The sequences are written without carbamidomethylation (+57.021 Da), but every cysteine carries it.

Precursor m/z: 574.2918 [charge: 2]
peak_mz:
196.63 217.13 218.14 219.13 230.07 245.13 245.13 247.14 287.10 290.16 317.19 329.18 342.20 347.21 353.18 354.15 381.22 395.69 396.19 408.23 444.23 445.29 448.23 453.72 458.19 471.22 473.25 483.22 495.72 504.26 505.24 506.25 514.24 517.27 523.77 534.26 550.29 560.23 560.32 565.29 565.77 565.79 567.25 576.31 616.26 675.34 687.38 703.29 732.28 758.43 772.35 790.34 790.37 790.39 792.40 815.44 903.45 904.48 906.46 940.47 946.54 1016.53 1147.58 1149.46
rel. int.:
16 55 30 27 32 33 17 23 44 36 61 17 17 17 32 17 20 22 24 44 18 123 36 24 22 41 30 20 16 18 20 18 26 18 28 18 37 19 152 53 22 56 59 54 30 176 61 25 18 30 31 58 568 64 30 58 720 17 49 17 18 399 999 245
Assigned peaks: 317.19 y3, 445.29 y4, 560.32 y5, 675.34 y6, 790.37 y7, 395.69 y7^2+, 903.45 y8, 1016.53 y9, 245.13 b2, 473.25 b4, 703.29 b6, 772.35 y7-18, 217.13 a2, 565.29 precursor-18^2+, 565.79 precursor-17^2+, 1147.58 precursor
ID: MLIDDDKAAR (confident, 99%)
Calculated monoisotopic mass: 1146.5703 Da | Precursor mass error: -1.1 ppm | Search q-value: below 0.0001 | Protein: Uncharacterized protein (CCNA_02436, A0A0H3CC34) | Position in protein: 1-10 | Species: Caulobacter vibrioides | Measured neutral mass: 1146.569 Da

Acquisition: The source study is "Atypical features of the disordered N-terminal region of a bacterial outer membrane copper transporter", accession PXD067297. Origin (species): Caulobacter vibrioides NA1000. Experimental condition: strain: NA1000; medium: PYE. The protein sample was treated with trypsin for digestion. The spectra were recorded on timsTOF Pro.